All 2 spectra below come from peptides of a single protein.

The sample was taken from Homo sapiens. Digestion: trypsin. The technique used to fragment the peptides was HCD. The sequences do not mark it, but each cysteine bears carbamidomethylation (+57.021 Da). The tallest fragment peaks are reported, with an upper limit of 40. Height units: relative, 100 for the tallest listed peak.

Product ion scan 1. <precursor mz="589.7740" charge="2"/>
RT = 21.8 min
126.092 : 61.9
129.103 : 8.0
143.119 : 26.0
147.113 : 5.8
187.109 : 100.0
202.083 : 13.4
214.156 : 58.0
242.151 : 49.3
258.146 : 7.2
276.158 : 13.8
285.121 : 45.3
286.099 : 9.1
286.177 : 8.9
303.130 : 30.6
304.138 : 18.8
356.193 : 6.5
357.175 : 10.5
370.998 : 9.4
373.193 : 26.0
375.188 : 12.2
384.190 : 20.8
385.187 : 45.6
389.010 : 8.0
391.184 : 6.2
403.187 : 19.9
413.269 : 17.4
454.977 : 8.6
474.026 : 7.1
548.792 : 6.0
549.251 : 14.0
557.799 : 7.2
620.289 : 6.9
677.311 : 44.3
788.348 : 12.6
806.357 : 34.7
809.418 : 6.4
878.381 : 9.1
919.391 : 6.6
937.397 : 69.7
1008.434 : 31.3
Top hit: [+42.0106]-KAMEGAGTDEK
Confidence: probable
Not ruled out: K[+42.0106]AMEGAGTDEK (outside chance)
Positional isomers that this scan does not fully resolve.
Interpreted peaks for the first candidate: y1-H2O at 129.103 | a1 at 143.119 | y1 at 147.113 | a2 at 214.156 | b2 at 242.151 | y2-H2O at 258.146 | y2 at 276.158 | b3 at 373.193 | y3 at 391.184 | y5 at 549.251 | y6 at 620.289 | y7 at 677.311 | y8 at 806.357 | y9-H2O at 919.391 | y9 at 937.397 | y10 at 1008.434

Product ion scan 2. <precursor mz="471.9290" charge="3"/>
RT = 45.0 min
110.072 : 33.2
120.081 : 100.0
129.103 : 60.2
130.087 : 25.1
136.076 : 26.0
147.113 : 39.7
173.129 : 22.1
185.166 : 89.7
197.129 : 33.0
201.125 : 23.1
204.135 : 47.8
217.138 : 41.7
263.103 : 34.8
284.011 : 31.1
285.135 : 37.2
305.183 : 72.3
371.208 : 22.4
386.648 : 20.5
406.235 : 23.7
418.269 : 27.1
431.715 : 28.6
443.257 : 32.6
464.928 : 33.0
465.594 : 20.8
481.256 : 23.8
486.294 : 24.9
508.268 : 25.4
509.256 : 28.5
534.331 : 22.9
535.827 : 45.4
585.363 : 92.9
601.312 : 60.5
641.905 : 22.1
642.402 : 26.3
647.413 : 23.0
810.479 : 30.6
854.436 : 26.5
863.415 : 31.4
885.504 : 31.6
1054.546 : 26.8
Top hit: LVFDEYLKTTGK
Confidence: secure
Interpreted peaks: immonium F at 120.081 | y1-H2O at 129.103 | y1-NH3 at 130.087 | immonium Y at 136.076 | y1 at 147.113 | a2 at 185.166 | y2 at 204.135 | internal FD at 263.103 | y3 at 305.183 | y4 at 406.235 | y5 at 534.331 | y10²⁺ at 601.312 | y6 at 647.413 | y7 at 810.479 | y9 at 1054.546

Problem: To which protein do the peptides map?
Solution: Annexin A6 (ANXA6, P08133).

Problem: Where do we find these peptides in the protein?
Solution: LVFDEYLKTTGK (213-224), KAMEGAGTDEK (446-456).

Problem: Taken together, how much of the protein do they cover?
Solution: Sequence coverage is 3% (23 of 673 residues).